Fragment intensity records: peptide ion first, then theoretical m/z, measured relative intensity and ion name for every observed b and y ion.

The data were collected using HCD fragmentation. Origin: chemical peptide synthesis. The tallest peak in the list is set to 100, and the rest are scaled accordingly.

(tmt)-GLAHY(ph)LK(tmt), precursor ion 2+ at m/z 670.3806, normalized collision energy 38
<pre>
287.192=61 (b1)
304.690=5 (b4++)
376.276=85 (y1)
400.276=100 (b2)
426.204=8 (b5++)
435.228=22 (y4++)
470.746=11 (y5++)
471.313=99 (b3)
482.746=2 (b6++)
489.360=52 (y2)
527.288=7 (y6++)
608.372=59 (b4)
732.389=37 (y3)
851.401=27 (b5)
869.448=40 (y4)
940.485=28 (y5)
964.485=15 (b6)
1053.570=7 (y6)
</pre>

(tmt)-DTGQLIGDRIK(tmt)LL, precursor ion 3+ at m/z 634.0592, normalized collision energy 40
<pre>
132.102=3 (y1)
245.186=5 (y2)
345.197=66 (b1)
436.318=72 (y5++)
446.245=17 (b2)
493.832=3 (y6++)
503.266=28 (b3)
522.342=7 (y7++)
578.884=6 (y8++)
593.325=18 (b9++)
602.444=34 (y3)
631.325=100 (b4)
635.426=4 (y9++)
649.867=2 (b10++)
715.528=24 (y4)
727.966=9 (y11++)
744.409=54 (b5)
778.490=36 (y12++)
857.493=15 (b6)
914.514=4 (b7)
1029.541=16 (b8)
1043.677=7 (y7)
1156.761=5 (y8)
1269.846=3 (y9)
</pre>

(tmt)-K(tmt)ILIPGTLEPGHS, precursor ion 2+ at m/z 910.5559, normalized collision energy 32
<pre>
243.109=34 (y2)
300.130=10 (y3)
397.183=100 (y4)
526.226=4 (y5)
540.881=3 (b6++)
587.428=26 (b1)
591.405=12 (b7++)
647.947=7 (b8++)
700.512=20 (b2)
712.468=24 (b9++)
760.994=2 (b10++)
789.505=3 (b11++)
813.596=47 (b3)
894.432=14 (y9)
926.680=87 (b4)
1181.802=6 (b7)
1294.886=6 (b8)
1423.929=30 (b9)
1578.003=2 (b11)
</pre>

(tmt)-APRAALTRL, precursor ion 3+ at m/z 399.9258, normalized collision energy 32
<pre>
132.102=11 (y1)
277.684=58 (b3++)
288.203=5 (y2)
301.207=100 (b1)
313.203=9 (b4++)
348.721=18 (b5++)
389.251=65 (y3)
398.260=3 (b2)
400.759=3 (y7++)
405.263=32 (b6++)
449.285=13 (y8++)
455.787=32 (b7++)
502.335=44 (y4)
573.372=38 (y5)
644.409=33 (y6)
</pre>